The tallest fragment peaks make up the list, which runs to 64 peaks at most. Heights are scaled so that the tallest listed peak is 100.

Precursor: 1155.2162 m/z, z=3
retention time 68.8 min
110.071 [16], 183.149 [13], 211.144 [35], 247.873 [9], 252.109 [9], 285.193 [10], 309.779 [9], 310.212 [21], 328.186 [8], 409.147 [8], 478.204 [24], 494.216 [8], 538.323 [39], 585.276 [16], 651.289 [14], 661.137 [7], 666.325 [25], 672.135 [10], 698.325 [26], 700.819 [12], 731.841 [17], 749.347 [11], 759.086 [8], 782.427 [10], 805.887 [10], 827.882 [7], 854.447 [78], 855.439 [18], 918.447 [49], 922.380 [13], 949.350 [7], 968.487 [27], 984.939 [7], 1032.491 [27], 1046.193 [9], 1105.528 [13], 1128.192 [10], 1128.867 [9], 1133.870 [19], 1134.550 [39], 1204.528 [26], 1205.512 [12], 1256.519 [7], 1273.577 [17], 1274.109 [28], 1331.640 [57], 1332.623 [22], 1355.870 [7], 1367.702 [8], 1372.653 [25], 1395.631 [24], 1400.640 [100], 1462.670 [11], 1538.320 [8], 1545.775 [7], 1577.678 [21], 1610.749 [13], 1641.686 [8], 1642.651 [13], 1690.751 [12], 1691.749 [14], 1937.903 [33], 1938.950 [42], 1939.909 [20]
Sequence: DADSTEFRPNAPVPLVIDMPEHNPGNLGGTM[Oxidation]R
Probability: 0.90
Alternatives: n/a
Modified residues: oxidation on M31
Formula: C147H231N43O50S2
Calculated mass: 3462.6296 Da
Backbone bonds with an ion: 12 of 31
From protein: CTP synthase 2 (CTPS2, Q9NRF8)
Species: Homo sapiens
Neutral mass: 3462.627 Da
Annotation: 110.071: immonium H, 310.212: int. VPL, 328.186: int. VID, 478.204: int. PEHN, 538.323: int. PLVID, 585.276: y11++, 651.289: b12++, 666.325: y13-CH4SO++, 698.325: y13++, 700.819: b13++, 749.347: b14++, 805.887: b15++, 854.447: y9-CH4SO, 855.439: b16++, 918.447: y9, 922.380: b8, 968.487: y10-CH4SO, 1032.491: y10, 1204.528: b11, 1331.640: y13-CH4SO, 1395.631: y13, 1400.640: b13, 1462.670: y14-CH4SO, 1610.749: b15, 1641.686: y15

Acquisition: The material is from Homo sapiens. Proteins from tissues or cells fractionated by SDS-PAGE (gel bands) or tryptic peptides fractionated by basic pH reversed-phase chromatography; fractions analysed by LC-MS/MS on LTQ Orbitrap Velos or Elite with high-resolution MS and MS/MS. Conditions of this sample: clinical group: histologically normal; time: adult; material: B cells; extract: basic reversed-phase peptide fractionation; method: basic reversed-phase fractionation, LTQ Orbitrap Elite; fraction: 15. Digestion: trypsin. Tandem mass spectra were obtained by HCD.